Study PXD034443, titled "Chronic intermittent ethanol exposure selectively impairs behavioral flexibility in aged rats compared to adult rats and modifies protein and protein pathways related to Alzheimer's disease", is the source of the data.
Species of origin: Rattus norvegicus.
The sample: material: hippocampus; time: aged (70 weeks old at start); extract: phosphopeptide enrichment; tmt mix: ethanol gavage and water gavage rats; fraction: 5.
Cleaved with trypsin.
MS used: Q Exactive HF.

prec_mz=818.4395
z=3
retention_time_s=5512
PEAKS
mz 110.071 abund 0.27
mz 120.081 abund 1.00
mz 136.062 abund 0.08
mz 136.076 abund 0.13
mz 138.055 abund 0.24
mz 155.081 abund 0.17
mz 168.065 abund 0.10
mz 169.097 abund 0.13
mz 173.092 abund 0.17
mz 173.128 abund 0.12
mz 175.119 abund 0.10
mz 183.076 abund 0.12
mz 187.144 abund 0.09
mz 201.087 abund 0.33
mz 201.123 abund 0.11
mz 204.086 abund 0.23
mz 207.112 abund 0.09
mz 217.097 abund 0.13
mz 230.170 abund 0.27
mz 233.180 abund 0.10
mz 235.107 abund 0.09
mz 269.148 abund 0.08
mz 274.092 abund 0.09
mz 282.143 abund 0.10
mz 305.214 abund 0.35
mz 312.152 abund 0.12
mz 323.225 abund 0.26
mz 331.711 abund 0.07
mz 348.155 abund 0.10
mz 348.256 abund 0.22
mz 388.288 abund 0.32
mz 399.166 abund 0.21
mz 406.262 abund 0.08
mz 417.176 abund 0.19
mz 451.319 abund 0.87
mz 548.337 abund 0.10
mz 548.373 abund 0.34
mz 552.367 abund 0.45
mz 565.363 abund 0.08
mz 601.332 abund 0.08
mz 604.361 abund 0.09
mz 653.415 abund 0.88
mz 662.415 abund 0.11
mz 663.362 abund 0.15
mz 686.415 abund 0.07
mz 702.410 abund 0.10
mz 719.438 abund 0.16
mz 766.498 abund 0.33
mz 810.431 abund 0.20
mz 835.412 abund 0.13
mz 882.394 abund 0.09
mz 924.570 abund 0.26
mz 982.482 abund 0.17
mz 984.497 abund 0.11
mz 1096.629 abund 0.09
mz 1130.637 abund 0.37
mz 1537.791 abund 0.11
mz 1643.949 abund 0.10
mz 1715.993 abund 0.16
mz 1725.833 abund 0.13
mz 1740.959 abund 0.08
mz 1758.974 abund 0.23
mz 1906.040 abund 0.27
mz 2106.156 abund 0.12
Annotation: y1 +K[+304.2071] at 451.319; y2 +T at 552.367; y3 +T at 653.415; y4 +I at 766.498; y6 +GT at 924.570; y10 at 1643.949; y11 +D at 1758.974; y12 +F at 1906.040; y14 +SL at 2106.156; b2 +EA at 201.087; b3 +F at 348.155; y11-H2O at 1740.959; b2-H2O at 183.076; b4-H2O at 417.176; b13-H2O 2+ at 835.412; a2 at 173.092; int SL-CO at 173.128; int SL at 201.123; int FS-CO at 207.112; int FS-H2O at 217.097; int FS at 235.107; int DK[+304.2071] at 548.337; int DK[+304.2071]D at 663.362; int FDK[+304.2071]D at 810.431; imm F at 120.081; whole tag at 305.214
Candidate peptides:
  EAFSLFDK[+304.2071]DGDGTITTK[+304.2071] (high, 99%)
Mods: a TMTpro tag on K8 and a TMTpro tag on K17; Formula: C97[13C]14H175N21[15N]4O36; Monoisotopic mass: 2452.2983 Da; Precursor mass error: -0.6 ppm; Bonds covered: 10 of 16; Observed mass: 2452.297 Da; Order not shown by the fragments: E1-A2, S4-L5, K8-D11, G12-T13